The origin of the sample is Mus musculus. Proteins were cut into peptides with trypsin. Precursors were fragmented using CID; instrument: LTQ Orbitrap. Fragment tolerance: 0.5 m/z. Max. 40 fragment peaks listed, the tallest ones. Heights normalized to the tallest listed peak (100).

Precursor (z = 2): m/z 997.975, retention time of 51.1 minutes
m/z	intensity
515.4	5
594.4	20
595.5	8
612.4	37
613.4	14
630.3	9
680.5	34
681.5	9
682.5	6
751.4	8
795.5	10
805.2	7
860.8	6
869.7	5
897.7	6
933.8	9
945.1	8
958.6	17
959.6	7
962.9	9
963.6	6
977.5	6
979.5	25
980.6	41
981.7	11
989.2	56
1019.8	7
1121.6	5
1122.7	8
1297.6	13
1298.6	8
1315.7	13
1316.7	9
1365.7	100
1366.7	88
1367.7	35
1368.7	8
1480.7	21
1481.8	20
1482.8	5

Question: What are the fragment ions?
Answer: 1365.7: y10 | 1366.7: y10 isotope | 989.2: p-H2O^2 | 612.4: b5-H2O | 680.5: y5 | 1480.7: y11 | 1481.8: y11 isotope | 958.6: y7 | 1315.7: b10 | 1297.6: b10-H2O | 795.5: y6 | 1316.7: b10 isotope | 933.8: y14^2 | 681.5: y5 isotope | 630.3: b5 | 959.6: y7 isotope | 805.2: y12^2 | 515.4: b4 | 1121.6: y8 | 869.7: y13^2

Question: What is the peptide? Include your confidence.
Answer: EKEKDPFYYDYQTLR, 99%

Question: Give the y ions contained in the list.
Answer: y5, y6, y7, y8, y10, y11, y12, y13 and y14.